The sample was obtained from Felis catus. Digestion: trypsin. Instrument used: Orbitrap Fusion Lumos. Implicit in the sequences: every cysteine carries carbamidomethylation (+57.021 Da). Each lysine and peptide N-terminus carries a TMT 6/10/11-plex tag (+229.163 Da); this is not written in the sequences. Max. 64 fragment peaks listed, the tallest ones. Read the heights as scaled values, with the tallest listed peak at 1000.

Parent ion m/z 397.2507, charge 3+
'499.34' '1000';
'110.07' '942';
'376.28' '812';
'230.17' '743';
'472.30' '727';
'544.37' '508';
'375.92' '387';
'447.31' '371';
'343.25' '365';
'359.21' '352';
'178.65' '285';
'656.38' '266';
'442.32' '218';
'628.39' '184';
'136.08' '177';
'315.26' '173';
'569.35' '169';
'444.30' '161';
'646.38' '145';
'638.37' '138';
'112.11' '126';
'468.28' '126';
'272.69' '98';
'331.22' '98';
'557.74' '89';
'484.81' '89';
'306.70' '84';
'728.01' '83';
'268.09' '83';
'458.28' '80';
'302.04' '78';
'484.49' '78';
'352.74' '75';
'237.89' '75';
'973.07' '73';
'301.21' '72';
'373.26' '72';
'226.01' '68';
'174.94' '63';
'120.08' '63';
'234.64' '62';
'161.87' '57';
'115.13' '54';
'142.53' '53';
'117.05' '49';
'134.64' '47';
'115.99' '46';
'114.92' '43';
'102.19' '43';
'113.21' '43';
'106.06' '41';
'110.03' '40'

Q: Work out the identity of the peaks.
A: 376.28 is y1 +K; 447.31 is y2 +A; 544.37 is y3 +P; 272.69 is y3(2+); 343.25 is b1 +L; 442.32 is b2 +V; 499.34 is b3 +G; 646.38 is b4 +M[Oxidation]; 315.26 is a1; 375.92 is precursor-CH4SO(3+); 230.17 is tag ion

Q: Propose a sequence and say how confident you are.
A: LVGM[Oxidation]PAK
Probability: 0.99

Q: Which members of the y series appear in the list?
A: y1, y2 and y3.